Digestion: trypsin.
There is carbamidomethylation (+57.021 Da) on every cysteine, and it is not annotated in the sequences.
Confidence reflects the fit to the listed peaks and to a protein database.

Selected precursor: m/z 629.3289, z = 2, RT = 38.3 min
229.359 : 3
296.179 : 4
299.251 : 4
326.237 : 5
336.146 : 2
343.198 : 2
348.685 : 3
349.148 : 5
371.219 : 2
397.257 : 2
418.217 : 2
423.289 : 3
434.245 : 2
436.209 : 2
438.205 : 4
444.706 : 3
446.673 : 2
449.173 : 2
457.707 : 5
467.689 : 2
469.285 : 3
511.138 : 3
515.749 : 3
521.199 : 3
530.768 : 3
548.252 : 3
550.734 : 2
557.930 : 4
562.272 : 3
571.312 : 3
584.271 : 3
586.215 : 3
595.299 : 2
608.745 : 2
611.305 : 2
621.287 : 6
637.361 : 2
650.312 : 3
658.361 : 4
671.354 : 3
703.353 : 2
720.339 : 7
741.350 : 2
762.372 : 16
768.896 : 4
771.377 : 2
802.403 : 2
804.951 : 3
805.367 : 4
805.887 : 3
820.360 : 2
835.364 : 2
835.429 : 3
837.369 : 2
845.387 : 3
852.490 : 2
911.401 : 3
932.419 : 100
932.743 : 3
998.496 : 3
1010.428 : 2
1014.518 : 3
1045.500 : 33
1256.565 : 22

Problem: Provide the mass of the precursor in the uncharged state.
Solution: Mass (neutral) 1256.643 Da, computed as (m/z − 1.00728) × 2.

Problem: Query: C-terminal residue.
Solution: Arginine, symbol R.

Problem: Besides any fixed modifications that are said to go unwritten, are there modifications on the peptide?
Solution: None to report.

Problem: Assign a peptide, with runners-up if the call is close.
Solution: IVIPDASINCR (confident, 99%)

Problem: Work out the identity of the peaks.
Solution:
562.272 y4
720.339 y6
835.364 y7
932.419 y8
1045.500 y9
326.237 b3
423.289 b4
457.707 y8-H2O++

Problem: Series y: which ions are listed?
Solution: y4, y6, y7, y8 and y9.

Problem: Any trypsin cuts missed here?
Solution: No missed cleavages.